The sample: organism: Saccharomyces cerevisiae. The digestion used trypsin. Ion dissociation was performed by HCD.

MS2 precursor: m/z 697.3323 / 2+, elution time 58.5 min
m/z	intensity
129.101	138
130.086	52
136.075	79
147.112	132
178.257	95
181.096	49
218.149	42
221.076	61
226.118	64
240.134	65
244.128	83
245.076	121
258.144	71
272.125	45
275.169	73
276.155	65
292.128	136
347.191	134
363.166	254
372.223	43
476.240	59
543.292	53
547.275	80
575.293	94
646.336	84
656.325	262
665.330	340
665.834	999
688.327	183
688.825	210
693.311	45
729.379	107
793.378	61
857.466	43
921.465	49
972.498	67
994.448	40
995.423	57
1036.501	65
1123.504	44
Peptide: EDIDKM[Oxidation]VAEAEK, very strong
Modifications: oxidation on M6 | Theoretical neutral mass: 1392.6443 Da | Explained intensity: 47% | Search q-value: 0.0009 | Neutral mass: 1392.650 Da | Order not shown by the fragments: E1-D2
What each peak is:
129.101	138	y1-H2O
130.086	52	y1-NH3
136.075	79	?
147.112	132	y1
178.257	95	?
181.096	49	?
218.149	42	?
221.076	61	?
226.118	64	?
240.134	65	?
244.128	83	?
245.076	121	b2
258.144	71	y2-H2O
272.125	45	AEA internal
275.169	73	?
276.155	65	y2
292.128	136	?
347.191	134	y3
363.166	254	?
372.223	43	?
476.240	59	y4
543.292	53	y10-CH4SO++
547.275	80	y5
575.293	94	y10++
646.336	84	y6
656.325	262	?
665.330	340	precursor-CH4SO++
665.834	999	?
688.327	183	precursor-H2O++
688.825	210	precursor-NH3++
693.311	45	?
729.379	107	y7-CH4SO
793.378	61	y7
857.466	43	y8-CH4SO
921.465	49	y8
972.498	67	y9-CH4SO
994.448	40	?
995.423	57	?
1036.501	65	y9
1123.504	44	?